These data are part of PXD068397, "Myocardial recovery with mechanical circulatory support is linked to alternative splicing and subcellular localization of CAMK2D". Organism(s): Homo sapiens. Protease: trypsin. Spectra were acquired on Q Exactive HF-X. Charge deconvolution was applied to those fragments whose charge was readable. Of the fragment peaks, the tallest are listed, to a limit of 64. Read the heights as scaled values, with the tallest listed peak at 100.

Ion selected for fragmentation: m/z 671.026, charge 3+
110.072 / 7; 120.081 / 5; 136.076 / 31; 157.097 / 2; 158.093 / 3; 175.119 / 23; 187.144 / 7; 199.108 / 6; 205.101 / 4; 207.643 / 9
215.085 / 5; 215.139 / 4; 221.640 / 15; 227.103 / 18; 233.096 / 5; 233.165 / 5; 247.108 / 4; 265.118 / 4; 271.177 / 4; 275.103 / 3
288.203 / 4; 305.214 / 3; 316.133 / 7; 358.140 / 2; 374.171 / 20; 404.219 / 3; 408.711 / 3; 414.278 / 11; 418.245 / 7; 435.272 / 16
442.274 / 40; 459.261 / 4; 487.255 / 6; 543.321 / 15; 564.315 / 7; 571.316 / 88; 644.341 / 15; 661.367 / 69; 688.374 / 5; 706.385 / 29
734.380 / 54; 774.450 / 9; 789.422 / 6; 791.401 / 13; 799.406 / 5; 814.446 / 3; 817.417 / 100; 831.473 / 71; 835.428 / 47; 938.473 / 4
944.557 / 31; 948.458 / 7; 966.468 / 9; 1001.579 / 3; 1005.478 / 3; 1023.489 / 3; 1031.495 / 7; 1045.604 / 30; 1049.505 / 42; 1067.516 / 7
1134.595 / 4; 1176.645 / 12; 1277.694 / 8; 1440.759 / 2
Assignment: [TMTpro]-HEYTMTLGLPEFIR, 99%
PTMs: a TMTpro tag on the N-terminus
Theoretical neutral mass: 2010.0569 Da
Intensity explained: 91%
Bonds covered: 13 of 13
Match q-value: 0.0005
Species: Homo sapiens
Residues the ladder does not order: none
Annotation: 817.42 is b(4)-H2O, 571.32 is b(2), 831.47 is y(7), 661.37 is y(5), 734.38 is b(3), 835.43 is b(4), 1049.51 is b(6)-H2O, 442.27 is b(1), 136.08 is imm Y, 944.56 is y(8), 1045.60 is y(9), 706.39 is a(3), 175.12 is y(1), 374.17 is int PEF, 227.10 is int PE, 435.27 is y(3), 644.34 is y(5)-NH3, 543.32 is a(2), 221.64 is b(1) 2+, 1176.65 is y(10), 414.28 is a(1), 774.45 is y(6), 966.47 is b(5), 1277.69 is y(11), 110.07 is imm H, 1067.52 is b(6), 948.46 is b(5)-H2O, 187.14 is int TL-CO, 418.25 is y(3)-NH3, 564.32 is y(4), 487.26 is int LPEF, 199.11 is int PE-CO, 215.09 is int TM-H2O, 233.10 is int TM, 120.08 is imm F, 265.12 is int YT, 205.10 is int TM-CO, 938.47 is a(5), 247.11 is int YT-H2O, 215.14 is int TL, 271.18 is y(2)-NH3, 288.20 is y(2), 158.09 is y(1)-NH3, 305.21 is tag ion, 814.45 is y(7)-NH3, 1440.76 is y(12)